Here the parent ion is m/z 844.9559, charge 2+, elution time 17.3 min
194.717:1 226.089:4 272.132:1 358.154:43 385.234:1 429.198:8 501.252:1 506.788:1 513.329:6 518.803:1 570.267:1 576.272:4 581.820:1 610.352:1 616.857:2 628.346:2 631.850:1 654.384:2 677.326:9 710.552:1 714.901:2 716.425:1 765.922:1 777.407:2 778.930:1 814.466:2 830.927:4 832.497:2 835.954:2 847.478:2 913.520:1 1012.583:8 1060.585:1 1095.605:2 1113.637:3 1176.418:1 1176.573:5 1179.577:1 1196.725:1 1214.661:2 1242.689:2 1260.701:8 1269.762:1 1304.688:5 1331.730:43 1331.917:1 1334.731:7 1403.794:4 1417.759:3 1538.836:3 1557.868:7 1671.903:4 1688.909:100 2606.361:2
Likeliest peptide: TGIIKPGM[Oxidation]VVTFAPQN, fairly high, 95%
Modifications: oxidation on M8 | Elemental formula: C76H125N19O22S | Monoisotopic mass: 1687.8967 Da | Intensity explained: 60% | Bonds covered: 10 of 15 | Source protein: Elongation factor 1-alpha (eef-1A.1, P53013) | Observed mass: 1687.897 Da | Residues whose order the peaks leave open: T1-G2, I4-K5, P6-V9
What each peak is:
576.272 y5
677.326 y6
1176.573 y11
1417.759 y13
765.922 y14^2+
913.520 b9
1012.583 b10
1113.637 b11
1260.701 b12
1331.730 b13
714.901 b14^2+
778.930 b15^2+
1242.689 b12-18
1538.836 b15-18
835.954 precursor-18^2+
1688.909 precursor

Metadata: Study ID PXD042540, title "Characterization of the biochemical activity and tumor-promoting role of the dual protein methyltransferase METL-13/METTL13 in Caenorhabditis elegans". The material is from Caenorhabditis elegans. Enzymatic digestion was performed using Glu-C.